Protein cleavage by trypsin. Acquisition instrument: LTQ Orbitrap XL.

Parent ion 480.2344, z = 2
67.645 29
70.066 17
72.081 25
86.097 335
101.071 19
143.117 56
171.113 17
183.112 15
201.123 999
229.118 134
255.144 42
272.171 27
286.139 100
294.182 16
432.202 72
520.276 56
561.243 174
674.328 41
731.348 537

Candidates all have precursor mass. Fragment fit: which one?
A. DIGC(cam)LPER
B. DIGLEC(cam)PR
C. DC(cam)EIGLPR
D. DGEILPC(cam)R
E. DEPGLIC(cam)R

Which one? B, DIGLEC(cam)PR. The matched b and y ions number 4 for A, 7 for B, 1 for C, 1 for D and 0 for E.

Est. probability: 99%
Explained peaks: 201.12 a2, 731.35 y6, 86.10 immonium L/I, 561.24 y4, 229.12 b2, 286.14 b3, 432.20 y3, 143.12 int. IG-CO, 255.14 y2-NH3, 674.33 y5, 272.17 y2, 171.11 int. IG, 70.07 immonium P